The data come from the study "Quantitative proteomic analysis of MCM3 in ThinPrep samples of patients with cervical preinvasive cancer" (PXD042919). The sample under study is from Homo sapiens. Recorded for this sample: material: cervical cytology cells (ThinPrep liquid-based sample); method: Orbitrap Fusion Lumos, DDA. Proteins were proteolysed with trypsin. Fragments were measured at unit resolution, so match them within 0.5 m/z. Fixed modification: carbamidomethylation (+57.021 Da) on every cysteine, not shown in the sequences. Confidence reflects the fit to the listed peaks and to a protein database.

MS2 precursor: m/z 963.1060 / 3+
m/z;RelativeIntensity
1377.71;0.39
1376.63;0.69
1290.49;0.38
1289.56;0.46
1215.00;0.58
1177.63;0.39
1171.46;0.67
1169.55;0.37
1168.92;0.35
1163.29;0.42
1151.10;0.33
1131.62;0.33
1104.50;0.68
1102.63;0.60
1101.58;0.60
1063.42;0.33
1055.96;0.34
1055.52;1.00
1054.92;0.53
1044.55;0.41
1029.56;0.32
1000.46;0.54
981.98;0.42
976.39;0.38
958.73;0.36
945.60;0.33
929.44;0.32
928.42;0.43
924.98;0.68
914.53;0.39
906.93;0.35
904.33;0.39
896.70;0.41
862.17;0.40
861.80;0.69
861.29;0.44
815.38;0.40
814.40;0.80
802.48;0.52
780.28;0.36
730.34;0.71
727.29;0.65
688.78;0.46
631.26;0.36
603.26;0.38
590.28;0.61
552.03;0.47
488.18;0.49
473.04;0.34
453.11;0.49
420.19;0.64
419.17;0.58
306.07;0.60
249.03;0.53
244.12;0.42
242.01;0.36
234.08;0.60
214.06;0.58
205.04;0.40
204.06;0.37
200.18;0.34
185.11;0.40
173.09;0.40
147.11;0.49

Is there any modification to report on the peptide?
Yes, report oxidation on M2 and oxidation on M4.

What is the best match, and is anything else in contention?
- TM[Oxidation]GM[Oxidation]VNIFNGDADLSGMTWSHGLSVSK: secure

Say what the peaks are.
147.11,y(1)
234.08,y(2)
249.03,b(2)
306.07,b(3)
420.19,y(4)
453.11,b(4)
590.28,y(6)
688.78,y(13)^2+
727.29,y(7)
814.40,y(8)
815.38,y(8) 13C
1000.46,y(9)
1054.92,y(20)^2+
1101.58,y(10)
1168.92,y(22)^2+ or b(22)-H2O^2+
1289.56,y(12)
1290.49,y(12) 13C
1376.63,y(13)
1377.71,y(13) 13C

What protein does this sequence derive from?
Serpin B4 (SERPINB4, P48594), residues 301 to 327.

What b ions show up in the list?
b2, b3 and b4.